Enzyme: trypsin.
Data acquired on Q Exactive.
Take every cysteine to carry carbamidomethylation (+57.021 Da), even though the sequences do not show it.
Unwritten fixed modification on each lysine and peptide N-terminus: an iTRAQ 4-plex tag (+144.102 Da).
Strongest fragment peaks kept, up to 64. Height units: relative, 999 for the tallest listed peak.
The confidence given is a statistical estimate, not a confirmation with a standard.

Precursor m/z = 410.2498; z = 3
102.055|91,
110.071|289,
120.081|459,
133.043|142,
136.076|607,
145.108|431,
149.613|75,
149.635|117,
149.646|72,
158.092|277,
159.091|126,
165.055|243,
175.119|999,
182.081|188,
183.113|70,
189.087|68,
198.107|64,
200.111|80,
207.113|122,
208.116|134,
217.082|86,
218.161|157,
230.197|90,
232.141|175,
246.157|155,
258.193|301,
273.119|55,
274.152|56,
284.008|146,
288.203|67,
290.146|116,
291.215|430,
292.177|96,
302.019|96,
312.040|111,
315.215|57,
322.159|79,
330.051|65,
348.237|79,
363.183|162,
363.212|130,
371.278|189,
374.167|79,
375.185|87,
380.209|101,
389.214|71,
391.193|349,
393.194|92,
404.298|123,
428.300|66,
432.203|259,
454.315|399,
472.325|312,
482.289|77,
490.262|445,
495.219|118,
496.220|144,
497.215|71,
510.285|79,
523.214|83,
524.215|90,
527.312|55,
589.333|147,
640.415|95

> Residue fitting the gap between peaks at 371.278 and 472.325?
It works out to 101.047, which fits threonine (T) (residue mass 101.048).

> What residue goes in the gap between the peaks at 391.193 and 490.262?
The peaks are 99.069 apart, matching valine (V) with residue mass 99.068.

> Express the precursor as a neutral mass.
That works out to 1227.728 Da: (m/z − 1.00728) × 3.

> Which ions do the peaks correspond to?
ion	m/z
y1	175.119
y3	391.193
y4	490.262
y5	589.333
b1	258.193
b2	371.278
b3	472.325
b5	640.415
y1-NH3	158.092
y3-NH3	374.167
b3-H2O	454.315
a1	230.197
imm E	102.055
whole tag	145.108

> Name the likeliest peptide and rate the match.
LITPAVVSER
Certainty: 0.99

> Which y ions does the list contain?
y1, y3, y4 and y5.

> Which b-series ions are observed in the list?
b1, b2, b3 and b5.

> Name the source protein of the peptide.
Small ribosomal subunit protein eS25 (Rps25, P62852), residues 67 to 76.

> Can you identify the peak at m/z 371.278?
That peak, m/z 371.278, is b2: the first 2 residues (LI), charge 1+.